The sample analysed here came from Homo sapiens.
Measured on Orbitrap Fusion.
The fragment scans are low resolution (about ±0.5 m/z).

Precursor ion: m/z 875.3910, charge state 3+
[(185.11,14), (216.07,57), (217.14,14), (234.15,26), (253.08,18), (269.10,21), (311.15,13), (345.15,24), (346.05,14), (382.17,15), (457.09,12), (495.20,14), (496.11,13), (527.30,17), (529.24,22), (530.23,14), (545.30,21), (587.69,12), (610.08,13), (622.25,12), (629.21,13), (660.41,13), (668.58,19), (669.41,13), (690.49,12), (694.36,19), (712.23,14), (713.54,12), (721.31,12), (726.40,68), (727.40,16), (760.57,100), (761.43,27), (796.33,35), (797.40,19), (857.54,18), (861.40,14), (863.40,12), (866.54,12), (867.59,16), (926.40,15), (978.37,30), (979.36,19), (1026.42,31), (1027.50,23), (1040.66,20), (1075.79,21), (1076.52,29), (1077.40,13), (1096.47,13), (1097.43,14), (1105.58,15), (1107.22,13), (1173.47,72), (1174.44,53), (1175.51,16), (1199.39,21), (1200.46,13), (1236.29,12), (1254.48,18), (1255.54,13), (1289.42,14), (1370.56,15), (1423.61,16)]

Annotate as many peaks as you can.
216.07 b2
269.10 y2
345.15 b3
457.09 b4-NH3
495.20 y8++
545.30 y4
713.54 y12++
726.40 b12++
760.57 y19+++
926.40 b16++
1040.66 b18++
1076.52 y9
1077.40 y9 isotope
1173.47 y10
1174.44 y10 isotope
1199.39 b10
1200.46 b10 isotope

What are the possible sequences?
{"SQEEPK(+8)DTFEHDPSESIDEFNK(+8)": 0.99}